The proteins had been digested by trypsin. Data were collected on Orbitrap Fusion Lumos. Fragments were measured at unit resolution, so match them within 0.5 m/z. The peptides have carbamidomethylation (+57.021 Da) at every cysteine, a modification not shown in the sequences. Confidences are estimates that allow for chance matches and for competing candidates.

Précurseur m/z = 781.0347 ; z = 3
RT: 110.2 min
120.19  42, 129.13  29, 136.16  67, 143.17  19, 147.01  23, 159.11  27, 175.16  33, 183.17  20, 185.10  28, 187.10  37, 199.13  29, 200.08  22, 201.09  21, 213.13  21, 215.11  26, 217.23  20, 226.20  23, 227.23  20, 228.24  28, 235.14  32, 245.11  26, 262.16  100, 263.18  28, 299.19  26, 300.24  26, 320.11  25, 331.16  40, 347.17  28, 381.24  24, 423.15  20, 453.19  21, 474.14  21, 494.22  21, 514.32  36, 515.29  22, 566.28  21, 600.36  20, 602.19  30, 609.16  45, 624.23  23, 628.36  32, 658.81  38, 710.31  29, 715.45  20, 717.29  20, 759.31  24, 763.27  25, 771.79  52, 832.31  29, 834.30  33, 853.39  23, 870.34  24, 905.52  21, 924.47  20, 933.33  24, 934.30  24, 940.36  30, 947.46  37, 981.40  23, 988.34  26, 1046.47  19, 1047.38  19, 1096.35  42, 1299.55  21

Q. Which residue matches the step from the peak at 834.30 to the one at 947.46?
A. Difference 113.16, in line with leucine or isoleucine (L/I) (residue mass 113.08).

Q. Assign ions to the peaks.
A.
- y_1+ +K, 147.01
- y_3+ +FS, 381.24
- y_6+ +SEL, 710.31
- y_10+, 1096.35
- b_3+ +MMC, 423.15
- b_5+ +AD, 609.16
- b_7+ +PQ, 834.30
- b_8+ +L, 947.46
- y_1-H2O+, 129.13
- b_2-H2O+, 245.11
- a_2+, 235.14
- y_4+ or b_4+, 494.22
- y_9+ or b_18++, 981.40
- immonium F, 120.19

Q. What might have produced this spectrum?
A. MMCADPQLNALDGTLSELFSK
ID confidence: high, 99%
Other candidates: -